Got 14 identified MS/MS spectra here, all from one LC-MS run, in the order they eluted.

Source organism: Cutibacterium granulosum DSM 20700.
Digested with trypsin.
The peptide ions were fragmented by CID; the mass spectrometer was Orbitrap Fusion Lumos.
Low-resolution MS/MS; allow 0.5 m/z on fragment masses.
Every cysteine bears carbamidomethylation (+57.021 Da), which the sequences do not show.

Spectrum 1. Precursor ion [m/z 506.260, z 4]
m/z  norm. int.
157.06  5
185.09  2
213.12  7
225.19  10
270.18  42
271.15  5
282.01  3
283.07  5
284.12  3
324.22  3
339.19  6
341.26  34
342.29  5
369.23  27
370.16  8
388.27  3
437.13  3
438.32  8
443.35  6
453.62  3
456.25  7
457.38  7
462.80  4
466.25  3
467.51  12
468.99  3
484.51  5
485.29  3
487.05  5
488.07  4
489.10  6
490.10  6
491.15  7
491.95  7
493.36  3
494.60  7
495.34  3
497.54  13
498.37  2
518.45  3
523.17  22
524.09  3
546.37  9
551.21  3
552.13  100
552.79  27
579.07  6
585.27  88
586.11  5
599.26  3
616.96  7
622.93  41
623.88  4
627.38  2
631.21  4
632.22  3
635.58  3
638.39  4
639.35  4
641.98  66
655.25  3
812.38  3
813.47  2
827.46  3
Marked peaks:
  551.21 y5
  638.39 y6 +S
  523.17 y16+++
  552.13 y17+++ +S
  585.27 y18+++ +V
  622.93 y19+++ +L
  641.98 y20+++ +G
  270.18 b3 +VGL
  369.23 b4 +V
  456.25 b5 +S
  627.38 b8 +GGG
  341.26 a4
  546.37 y17-NH3+++ or y17-H2O+++
  370.16 b4 iso1
Likeliest peptide: VGLVSGGGSGHEPLHSGYVGR (0.99)
Monoisotopic mass: 2021.0079 Da
Bonds covered: 8 of 20
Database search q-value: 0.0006

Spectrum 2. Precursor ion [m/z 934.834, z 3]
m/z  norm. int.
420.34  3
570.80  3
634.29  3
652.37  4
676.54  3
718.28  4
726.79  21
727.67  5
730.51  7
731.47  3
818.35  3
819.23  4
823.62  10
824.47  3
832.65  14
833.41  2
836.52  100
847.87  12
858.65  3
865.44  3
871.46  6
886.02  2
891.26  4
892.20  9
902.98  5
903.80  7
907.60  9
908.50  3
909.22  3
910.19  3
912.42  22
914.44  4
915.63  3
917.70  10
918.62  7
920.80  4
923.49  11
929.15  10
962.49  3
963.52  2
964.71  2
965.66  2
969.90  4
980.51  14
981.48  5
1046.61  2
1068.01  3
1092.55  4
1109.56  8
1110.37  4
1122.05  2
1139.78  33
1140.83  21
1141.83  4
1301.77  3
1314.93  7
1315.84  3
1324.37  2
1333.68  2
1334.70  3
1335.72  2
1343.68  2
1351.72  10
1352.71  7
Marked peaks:
  730.51 y6
  858.65 y7 +K
  1139.78 y10 +PLA
  726.79 y13++ +VGR
  847.87 y15++ +IE
  912.42 y16++ +E
  892.20 y23+++
  652.37 b5
  865.44 b7 +GR
  980.51 b8 +D
  1109.56 b9 +E
  1351.72 b11 +IE
  832.65 b14++ +VGR
  1314.93 b23++
  962.49 b8-H2O
  1092.55 b9-NH3
  1333.68 b11-H2O
  1334.70 b11-NH3
  823.62 b14-H2O++
  731.47 y6 iso1
  981.48 b8 iso1
  1110.37 b9 iso1
  1140.83 y10 iso1
  1335.72 b11-NH3 iso1
  1352.71 b11 iso1
Likeliest peptide: EQAHWGRDEIEVGRPLAKPTPIFR (0.90)
Monoisotopic mass: 2801.4725 Da
Bonds covered: 10 of 23
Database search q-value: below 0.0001
Protein's organism: Cutibacterium granulosum

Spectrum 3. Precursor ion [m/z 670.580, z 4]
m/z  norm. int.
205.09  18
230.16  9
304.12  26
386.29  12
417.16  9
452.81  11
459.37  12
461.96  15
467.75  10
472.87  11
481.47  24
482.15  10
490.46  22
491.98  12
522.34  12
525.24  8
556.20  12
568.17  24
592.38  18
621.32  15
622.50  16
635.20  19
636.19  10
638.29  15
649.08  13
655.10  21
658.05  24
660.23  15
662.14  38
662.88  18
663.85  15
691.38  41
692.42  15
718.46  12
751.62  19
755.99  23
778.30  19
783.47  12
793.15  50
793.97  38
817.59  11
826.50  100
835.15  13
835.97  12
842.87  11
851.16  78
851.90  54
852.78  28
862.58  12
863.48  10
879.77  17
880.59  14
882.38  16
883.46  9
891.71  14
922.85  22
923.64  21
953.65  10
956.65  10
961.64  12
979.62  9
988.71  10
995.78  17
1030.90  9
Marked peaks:
  882.38 y8
  622.50 y11++ +FLT
  851.16 y15++
  879.77 y16++ +G
  592.38 b7
  691.38 b8 +V
  778.30 b9 +S
  461.96 b11++ +GS
  979.62 b12 +G
  490.46 b12++
  692.42 b8 iso1
  883.46 y8 iso1
Likeliest peptide: AGAHAALVSGSGPTCVFLTPDESAAHR (0.90)
Monoisotopic mass: 2678.2871 Da
Bonds covered: 7 of 26
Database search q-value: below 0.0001
Protein's organism: Cutibacterium granulosum

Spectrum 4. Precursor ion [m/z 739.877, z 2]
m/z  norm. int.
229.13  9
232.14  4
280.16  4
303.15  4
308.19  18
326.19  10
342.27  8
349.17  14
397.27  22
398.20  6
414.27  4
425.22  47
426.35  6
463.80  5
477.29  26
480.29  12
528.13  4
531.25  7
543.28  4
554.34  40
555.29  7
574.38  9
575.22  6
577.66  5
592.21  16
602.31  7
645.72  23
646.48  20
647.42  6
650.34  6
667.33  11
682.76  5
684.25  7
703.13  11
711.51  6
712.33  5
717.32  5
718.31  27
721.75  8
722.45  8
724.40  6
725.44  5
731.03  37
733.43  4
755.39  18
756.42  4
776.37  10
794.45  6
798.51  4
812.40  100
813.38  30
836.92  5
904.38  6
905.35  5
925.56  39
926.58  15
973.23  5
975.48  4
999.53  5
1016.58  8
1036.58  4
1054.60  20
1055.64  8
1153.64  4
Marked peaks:
  303.15 y2 +RK
  477.29 y4 +SS
  592.21 y5 +D
  755.39 y6 +Y
  812.40 y7 +G
  925.56 y8 +I
  1054.60 y9 +E
  1153.64 y10 +V
  326.19 b3 +[-17.0265]-QTI
  425.22 b4 +V
  554.34 b5 +E
  667.33 b6 +I
  724.40 b7 +G
  574.38 y5-H2O
  794.45 y7-H2O
  1036.58 y9-H2O
  308.19 b3-H2O
  650.34 b6-NH3
  397.27 a4
  731.03 prec-H2O++
  426.35 b4 iso1
  555.29 b5 iso1
  756.42 y6 iso1
  813.38 y7 iso1
  926.58 y8 iso1
  1055.64 y9 iso1
Likeliest peptide: [-17.0265]-QTIVEIGYDSSRK (0.99)
Monoisotopic mass: 1477.7413 Da
Bonds covered: 8 of 12
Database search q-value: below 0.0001
Protein's organism: Cutibacterium granulosum

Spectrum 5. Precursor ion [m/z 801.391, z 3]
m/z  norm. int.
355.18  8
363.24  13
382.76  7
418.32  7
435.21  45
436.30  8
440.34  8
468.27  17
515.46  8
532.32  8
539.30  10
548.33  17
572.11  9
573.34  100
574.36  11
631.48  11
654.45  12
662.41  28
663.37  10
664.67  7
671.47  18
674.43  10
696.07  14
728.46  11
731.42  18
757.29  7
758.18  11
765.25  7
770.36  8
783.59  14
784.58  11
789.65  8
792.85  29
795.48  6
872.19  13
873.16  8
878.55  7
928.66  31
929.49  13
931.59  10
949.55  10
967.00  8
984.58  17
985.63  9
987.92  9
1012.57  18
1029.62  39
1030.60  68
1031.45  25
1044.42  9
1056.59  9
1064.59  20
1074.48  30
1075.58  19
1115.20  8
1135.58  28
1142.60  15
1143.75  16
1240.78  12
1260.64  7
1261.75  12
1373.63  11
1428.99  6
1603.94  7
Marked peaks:
  435.21 y3 +PYR
  548.33 y4 +L
  662.41 y5 +N
  1029.62 y8 +TEH
  515.46 y8++
  1142.60 y9 +L
  664.67 y10++ +W
  758.18 y12++ +SV
  757.29 b7
  1074.48 b10 +MSV
  1260.64 b11 +W
  1373.63 b12 +L
  1603.94 b14 +TE
  984.58 b17++ +HNL
  418.32 y3-NH3
  1012.57 y8-NH3
  795.48 prec-H2O+++
  436.30 y3 iso1
  663.37 y5 iso1
  1075.58 b10 iso1
Likeliest peptide: EIGGRDEMSVWLTEHNLPYR (0.99)
Monoisotopic mass: 2401.1485 Da
Bonds covered: 9 of 19
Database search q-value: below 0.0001
Protein's organism: Cutibacterium granulosum

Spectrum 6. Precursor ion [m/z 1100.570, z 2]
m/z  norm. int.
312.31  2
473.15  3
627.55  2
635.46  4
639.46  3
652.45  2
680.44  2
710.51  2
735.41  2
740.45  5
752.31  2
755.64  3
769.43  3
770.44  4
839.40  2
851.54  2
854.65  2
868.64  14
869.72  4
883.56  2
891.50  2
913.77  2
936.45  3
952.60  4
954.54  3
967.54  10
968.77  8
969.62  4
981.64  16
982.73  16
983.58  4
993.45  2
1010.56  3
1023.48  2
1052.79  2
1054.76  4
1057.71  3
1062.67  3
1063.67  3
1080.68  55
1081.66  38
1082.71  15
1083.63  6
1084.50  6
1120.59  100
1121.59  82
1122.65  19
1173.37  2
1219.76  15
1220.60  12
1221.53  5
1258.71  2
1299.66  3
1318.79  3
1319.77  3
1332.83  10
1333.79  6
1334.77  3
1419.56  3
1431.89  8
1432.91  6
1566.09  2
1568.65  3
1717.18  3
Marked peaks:
  635.46 y7
  936.45 y10 +TEA
  1120.59 y12 +PS
  1219.76 y13 +V
  1332.83 y14 +L
  1431.89 y15 +V
  769.43 b7
  868.64 b8 +V
  981.64 b9 +L
  1080.68 b10 +V
  1566.09 b15
  652.45 b6-H2O
  851.54 b8-NH3
  1062.67 b10-H2O
  1052.79 a10
  869.72 b8 iso1
  1081.66 b10 iso1
  1121.59 y12 iso1
  1220.60 y13 iso1
  1333.79 y14 iso1
  1432.91 y15 iso1
Likeliest peptide: ILQEADVVLVPSTEASAGGMGR (0.90)
Monoisotopic mass: 2199.1205 Da
Bonds covered: 6 of 21
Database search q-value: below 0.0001

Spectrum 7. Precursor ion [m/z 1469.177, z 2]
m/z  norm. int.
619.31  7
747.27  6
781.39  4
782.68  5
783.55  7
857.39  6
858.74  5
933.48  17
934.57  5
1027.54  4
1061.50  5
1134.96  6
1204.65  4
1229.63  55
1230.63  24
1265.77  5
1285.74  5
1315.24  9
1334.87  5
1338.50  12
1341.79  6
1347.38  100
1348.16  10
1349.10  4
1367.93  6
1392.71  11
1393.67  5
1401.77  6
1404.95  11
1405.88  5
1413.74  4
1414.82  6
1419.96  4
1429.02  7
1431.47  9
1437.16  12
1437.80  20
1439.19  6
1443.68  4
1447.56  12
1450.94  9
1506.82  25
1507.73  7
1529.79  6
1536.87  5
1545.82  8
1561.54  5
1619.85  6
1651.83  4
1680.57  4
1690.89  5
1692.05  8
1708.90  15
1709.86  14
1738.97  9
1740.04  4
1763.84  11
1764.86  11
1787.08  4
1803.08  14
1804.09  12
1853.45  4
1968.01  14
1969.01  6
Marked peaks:
  619.31 y6
  747.27 y7 +Q
  933.48 y8 +W
  1061.50 y9 +Q
  1229.63 y11 +PA
  1392.71 y12 +Y
  1506.82 y13 +N
  1619.85 y14 +I
  1763.84 y16 +GS
  1968.01 y18 +GM[+15.9949]
  1347.38 y25++
  857.39 b8
  1027.54 b10 +LG
  1545.82 b15
  1708.90 b16 +Y
  1413.74 b14-H2O
  1414.82 b14-NH3
  1690.89 b16-H2O
  934.57 y8 iso1
  1230.63 y11 iso1
  1393.67 y12 iso1
  1507.73 y13 iso1
  1709.86 b16 iso1
  1764.86 y16 iso1
  1969.01 y18 iso1
Likeliest peptide: LMPGQGCILGM[+15.9949]GSINYPAQWQGGSDQR (0.99)
Monoisotopic mass: 2936.3368 Da
Bonds covered: 13 of 26
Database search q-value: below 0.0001
Protein's organism: Cutibacterium granulosum

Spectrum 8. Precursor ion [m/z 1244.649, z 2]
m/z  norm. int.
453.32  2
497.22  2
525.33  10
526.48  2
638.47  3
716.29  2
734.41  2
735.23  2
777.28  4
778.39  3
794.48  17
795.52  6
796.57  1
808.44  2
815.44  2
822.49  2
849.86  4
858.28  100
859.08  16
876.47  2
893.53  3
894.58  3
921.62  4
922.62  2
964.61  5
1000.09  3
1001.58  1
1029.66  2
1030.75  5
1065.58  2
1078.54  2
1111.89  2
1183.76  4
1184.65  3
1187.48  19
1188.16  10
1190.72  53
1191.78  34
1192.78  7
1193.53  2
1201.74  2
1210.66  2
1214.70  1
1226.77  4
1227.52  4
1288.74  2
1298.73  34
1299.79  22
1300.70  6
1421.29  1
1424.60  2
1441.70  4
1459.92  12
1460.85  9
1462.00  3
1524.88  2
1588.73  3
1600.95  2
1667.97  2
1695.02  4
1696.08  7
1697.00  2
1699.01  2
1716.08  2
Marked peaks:
  794.48 y8
  893.53 y9 +V
  964.61 y10 +A
  1190.72 y12 +LI
  1459.92 y15 +PGD
  858.28 y17++ +VR
  1187.48 y23++
  1029.66 b9
  1183.76 b11 +PG
  1298.73 b12 +D
  1524.88 b14 +LI
  1695.02 b16 +AV
  795.52 y8 iso1
  1184.65 b11 iso1
  1191.78 y12 iso1
  1299.79 b12 iso1
  1460.85 y15 iso1
Likeliest peptide: DVYLPADVRPGDLIAVPGSGAYSR (0.90)
Monoisotopic mass: 2487.2758 Da
Bonds covered: 8 of 23
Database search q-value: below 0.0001
Protein's organism: Cutibacterium granulosum

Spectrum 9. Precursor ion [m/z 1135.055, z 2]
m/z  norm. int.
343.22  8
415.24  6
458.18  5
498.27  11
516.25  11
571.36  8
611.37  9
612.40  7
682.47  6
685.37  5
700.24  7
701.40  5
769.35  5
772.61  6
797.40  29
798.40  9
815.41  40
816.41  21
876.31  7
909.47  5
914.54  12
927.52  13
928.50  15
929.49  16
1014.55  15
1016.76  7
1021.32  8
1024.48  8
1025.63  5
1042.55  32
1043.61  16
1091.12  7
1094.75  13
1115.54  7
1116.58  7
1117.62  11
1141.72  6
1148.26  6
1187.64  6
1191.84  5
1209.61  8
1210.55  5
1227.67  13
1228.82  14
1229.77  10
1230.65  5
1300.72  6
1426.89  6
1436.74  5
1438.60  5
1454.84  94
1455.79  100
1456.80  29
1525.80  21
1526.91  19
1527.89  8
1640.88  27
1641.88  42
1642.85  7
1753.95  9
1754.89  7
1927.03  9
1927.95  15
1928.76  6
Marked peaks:
  343.22 y3 +PAR
  458.18 y4 +D
  571.36 y5 +L
  700.24 y6 +E
  914.54 y8 +VD
  1042.55 y9 +Q
  1141.72 y10 +V
  1228.82 y11 +S
  1454.84 y13 +PE
  1525.80 y14 +A
  1640.88 y15 +D
  1753.95 y16 +I
  1021.32 y18++ +WT
  415.24 b3 +LDW
  516.25 b4 +T
  1227.67 b11
  1927.03 b17
  682.47 y6-H2O
  498.27 b4-H2O
  611.37 b5-H2O
  1209.61 b11-H2O
  1426.89 a13
  797.40 b7-H2O or y7-H2O
  815.41 y7 or b7
  1024.48 y9-H2O or b9-NH3
  1043.61 y9 iso1
  1229.77 y11 iso1
  1455.79 y13 iso1
  1526.91 y14 iso1
  1754.89 y16 iso1
Likeliest peptide: LDWTIDAPESVQVDELDPAR (0.99)
Monoisotopic mass: 2268.0910 Da
Bonds covered: 14 of 19
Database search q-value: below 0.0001
Protein's organism: Cutibacterium granulosum

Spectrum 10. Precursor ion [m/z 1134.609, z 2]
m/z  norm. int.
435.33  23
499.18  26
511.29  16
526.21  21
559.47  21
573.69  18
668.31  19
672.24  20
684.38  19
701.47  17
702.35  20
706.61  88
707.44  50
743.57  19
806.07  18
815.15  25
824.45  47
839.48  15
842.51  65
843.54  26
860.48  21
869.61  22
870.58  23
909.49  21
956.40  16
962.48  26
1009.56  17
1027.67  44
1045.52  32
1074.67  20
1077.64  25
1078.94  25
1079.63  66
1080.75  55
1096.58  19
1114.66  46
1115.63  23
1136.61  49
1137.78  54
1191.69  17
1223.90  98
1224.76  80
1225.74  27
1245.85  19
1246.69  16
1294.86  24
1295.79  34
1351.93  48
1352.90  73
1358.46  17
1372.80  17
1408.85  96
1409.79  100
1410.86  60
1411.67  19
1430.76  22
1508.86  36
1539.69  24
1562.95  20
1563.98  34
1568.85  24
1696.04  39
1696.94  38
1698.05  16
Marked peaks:
  435.33 y3 +FLR
  706.61 y6 +GTL
  869.61 y7 +Y
  1079.63 y9 +PL
  1136.61 y10 +G
  1223.90 y11 +S
  1294.86 y12 +A
  1351.93 y13 +G
  1408.85 y14 +G
  1696.04 y17 +STV
  860.48 b9
  1045.52 b12 +GGA
  1562.95 b17
  743.57 b8-H2O
  842.51 b9-H2O
  1027.67 b12-H2O
  1114.66 b13-H2O
  707.44 y6 iso1
  843.54 b9-H2O iso1
  1080.75 y9 iso1
  1115.63 b13-H2O iso1
  1224.76 y11 iso1
  1409.79 y14 iso1
  1696.94 y17 iso1
Likeliest peptide: AGMTLVSTVGGASGPLYGTLFLR (0.90)
Monoisotopic mass: 2267.1984 Da
Bonds covered: 10 of 22
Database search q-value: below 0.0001

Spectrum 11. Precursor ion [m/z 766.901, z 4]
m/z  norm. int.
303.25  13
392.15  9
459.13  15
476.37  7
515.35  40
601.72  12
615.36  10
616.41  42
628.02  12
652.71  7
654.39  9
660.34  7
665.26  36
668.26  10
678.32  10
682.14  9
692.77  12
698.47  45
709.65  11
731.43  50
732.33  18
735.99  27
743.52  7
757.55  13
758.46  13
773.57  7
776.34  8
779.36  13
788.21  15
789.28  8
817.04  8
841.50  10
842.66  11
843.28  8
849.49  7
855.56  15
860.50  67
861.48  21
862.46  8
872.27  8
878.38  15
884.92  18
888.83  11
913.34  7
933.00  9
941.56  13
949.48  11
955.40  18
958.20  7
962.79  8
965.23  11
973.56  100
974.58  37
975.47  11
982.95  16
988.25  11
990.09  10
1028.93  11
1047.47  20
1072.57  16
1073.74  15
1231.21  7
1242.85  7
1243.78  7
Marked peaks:
  303.25 y3 +GAR
  515.35 y5 +PD
  616.41 y6 +T
  731.43 y7 +D
  860.50 y8 +E
  973.56 y9 +I
  1072.57 y10 +V
  1242.85 y12 +GL
  941.56 y26+++
  665.26 b18+++
  698.47 b19+++ +V
  988.25 b18-H2O++
  855.56 b15++ or y24+++
  732.33 y7 iso1
  861.48 y8 iso1
  974.58 y9 iso1
Likeliest peptide: KDWATADSIRDVLTHLGLVIEDTPDGAR (0.90)
Monoisotopic mass: 3063.5625 Da
Bonds covered: 9 of 27
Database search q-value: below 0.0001
Protein's organism: Cutibacterium granulosum

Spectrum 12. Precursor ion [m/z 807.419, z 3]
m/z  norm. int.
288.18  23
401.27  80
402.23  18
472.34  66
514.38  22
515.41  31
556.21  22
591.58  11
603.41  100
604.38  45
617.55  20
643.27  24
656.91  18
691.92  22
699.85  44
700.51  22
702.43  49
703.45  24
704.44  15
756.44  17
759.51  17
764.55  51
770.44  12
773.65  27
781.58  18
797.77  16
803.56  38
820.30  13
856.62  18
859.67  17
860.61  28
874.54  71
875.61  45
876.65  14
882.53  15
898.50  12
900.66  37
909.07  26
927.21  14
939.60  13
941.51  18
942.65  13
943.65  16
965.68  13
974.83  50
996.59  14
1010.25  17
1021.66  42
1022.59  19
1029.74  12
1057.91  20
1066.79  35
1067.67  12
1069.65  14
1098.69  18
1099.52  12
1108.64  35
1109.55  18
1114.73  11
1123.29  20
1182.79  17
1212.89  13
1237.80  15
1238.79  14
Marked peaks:
  288.18 y2 +LR
  401.27 y3 +L
  472.34 y4 +A
  603.41 y5 +M
  702.43 y6 +V
  803.56 y7 +T
  874.54 y8 +A
  1021.66 y9 +F
  1108.64 y10 +S
  1237.80 y11 +E
  643.27 b6
  756.44 b7 +L
  941.51 b10 +GGA
  1069.65 b12 +GA
  699.85 b15++ +LES
  773.65 b16++ +F
  859.67 b18++ +AT
  909.07 b19++ +V
  974.83 b20++ +M
  1010.25 b21++ +A
  1066.79 b22++ +L
  1123.29 b23++ +L
  764.55 b16-H2O++
  965.68 b20-H2O++
  402.23 y3 iso1
  604.38 y5 iso1
  703.45 y6 iso1
  875.61 y8 iso1
  942.65 b10 iso1
  1022.59 y9 iso1
  1109.55 y10 iso1
  1238.79 y11 iso1
Likeliest peptide: SM[+15.9949]TGHLLGGAGALESFATVMALLR isolated at M+1 (0.90)
Monoisotopic mass: 2418.2399 Da
Bonds covered: 15 of 23

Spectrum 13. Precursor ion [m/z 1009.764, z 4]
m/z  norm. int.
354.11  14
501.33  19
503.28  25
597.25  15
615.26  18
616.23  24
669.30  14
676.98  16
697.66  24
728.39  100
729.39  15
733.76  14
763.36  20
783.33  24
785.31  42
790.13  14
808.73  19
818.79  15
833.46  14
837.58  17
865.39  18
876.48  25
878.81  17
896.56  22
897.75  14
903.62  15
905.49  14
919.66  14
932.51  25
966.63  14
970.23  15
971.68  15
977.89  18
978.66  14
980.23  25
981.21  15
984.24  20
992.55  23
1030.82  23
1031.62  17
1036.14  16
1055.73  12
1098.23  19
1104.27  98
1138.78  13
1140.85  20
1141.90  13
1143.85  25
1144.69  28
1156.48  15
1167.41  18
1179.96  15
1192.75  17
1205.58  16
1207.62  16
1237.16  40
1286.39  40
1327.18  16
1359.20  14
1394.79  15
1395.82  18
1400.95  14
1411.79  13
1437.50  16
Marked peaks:
  1143.85 y21++
  1286.39 y24++ +VDA
  354.11 b3 +[-17.0265]-QLE
  501.33 b4 +F
  615.26 b5 +N
  728.39 b6 +L
  785.31 b7 +G
  932.51 b8 +F
  1156.48 b10 +SH
  676.98 b12++ +PV
  733.76 b13++ +I
  597.25 b5-H2O
  980.23 b18-H2O++
  1395.82 b26-H2O++
  1030.82 y19++ or y9
  729.39 b6 iso1
Likeliest peptide: [-17.0265]-QLEFNLGFSHPVIVDAPEGITFAVENPTHFSVQGIDK (0.90)
Monoisotopic mass: 4035.0054 Da
Bonds covered: 10 of 36
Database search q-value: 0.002
Protein's organism: Cutibacterium granulosum

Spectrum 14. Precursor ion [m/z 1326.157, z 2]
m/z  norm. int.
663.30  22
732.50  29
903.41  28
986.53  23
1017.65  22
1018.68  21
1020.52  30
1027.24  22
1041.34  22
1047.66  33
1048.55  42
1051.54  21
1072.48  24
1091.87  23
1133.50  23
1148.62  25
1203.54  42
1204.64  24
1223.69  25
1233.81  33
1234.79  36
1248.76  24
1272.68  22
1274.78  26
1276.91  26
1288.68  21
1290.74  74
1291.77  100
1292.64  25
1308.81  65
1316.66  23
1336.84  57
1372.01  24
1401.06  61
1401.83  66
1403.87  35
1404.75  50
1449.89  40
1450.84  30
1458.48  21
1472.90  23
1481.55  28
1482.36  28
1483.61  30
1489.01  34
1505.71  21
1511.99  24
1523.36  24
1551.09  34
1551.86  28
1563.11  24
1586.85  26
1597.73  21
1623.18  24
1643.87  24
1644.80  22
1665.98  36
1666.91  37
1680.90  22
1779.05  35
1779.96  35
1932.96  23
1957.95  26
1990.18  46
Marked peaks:
  732.50 y7
  1047.66 y10 +EAD
  1233.81 y12 +SV
  1290.74 y13 +G
  1403.87 y14 +I
  1551.09 y15 +F
  1665.98 y16 +D
  1779.05 y17 +L
  663.30 b6
  986.53 b9 +PIL
  1248.76 b11 +DF
  1505.71 b14 +IGS
  1272.68 y13-H2O
  1586.85 b15-H2O
  1666.91 y16 iso1
  1779.96 y17 iso1
Likeliest peptide: SMVEDTPILDFIGSVEADTVSNALK (0.90)
Monoisotopic mass: 2650.3048 Da
Bonds covered: 10 of 24
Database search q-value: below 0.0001
Protein's organism: Cutibacterium granulosum